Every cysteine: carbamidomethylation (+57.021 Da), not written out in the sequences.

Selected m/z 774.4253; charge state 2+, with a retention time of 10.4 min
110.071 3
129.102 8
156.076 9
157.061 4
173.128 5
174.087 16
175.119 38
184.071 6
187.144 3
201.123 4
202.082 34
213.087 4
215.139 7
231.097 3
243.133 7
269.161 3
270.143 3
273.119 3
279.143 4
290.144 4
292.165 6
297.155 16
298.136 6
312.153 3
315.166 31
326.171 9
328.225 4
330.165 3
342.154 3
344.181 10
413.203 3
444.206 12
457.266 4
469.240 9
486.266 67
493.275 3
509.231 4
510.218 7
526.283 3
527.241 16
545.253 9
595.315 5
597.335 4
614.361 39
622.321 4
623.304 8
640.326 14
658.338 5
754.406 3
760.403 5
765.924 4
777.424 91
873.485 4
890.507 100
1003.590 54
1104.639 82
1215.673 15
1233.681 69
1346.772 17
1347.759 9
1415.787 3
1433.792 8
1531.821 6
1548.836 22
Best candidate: NSLETLLYKPVDR
Conf.: 0.99
Modifications: none
Elemental formula: C69H114N18O22
Calculated monoisotopic mass: 1546.8355 Da
Explained intensity: 88%
Order not fixed by the main ion series: P10-V11
Fragment ions: 173.128 internal SL-28, 174.087 a2, 175.119 y1, 184.071 b2-18, 187.144 internal TL-28, 201.123 internal SL, 202.082 b2, 213.087 internal ET-18, 215.139 internal TL, 231.097 internal ET, 243.133 internal LE, 273.119 y2-17, 290.144 y2, 292.165 internal YK, 297.155 b3-18, 298.136 b3-17, 312.153 internal PVD, 315.166 b3, 326.171 internal LET-18, 328.225 internal TLL, 330.165 internal SLE, 344.181 internal LET, 444.206 b4, 457.266 internal LETL, 469.240 y4-17, 486.266 y4, 527.241 b5-18, 545.253 b5, 597.335 y5-17, 614.361 y5, 640.326 b6-18, 658.338 b6, 760.403 y6-17, 777.424 y6, 873.485 y7-17, 890.507 y7, 1003.590 y8, 1104.639 y9, 1215.673 y10-18, 1233.681 y10, 1346.772 y11, 1415.787 y12-18, 1433.792 y12

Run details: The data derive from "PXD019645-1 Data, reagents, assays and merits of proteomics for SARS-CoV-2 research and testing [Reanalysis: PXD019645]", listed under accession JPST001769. Protein cleavage by trypsin. The experiment used Orbitrap Fusion Lumos as its mass spectrometer.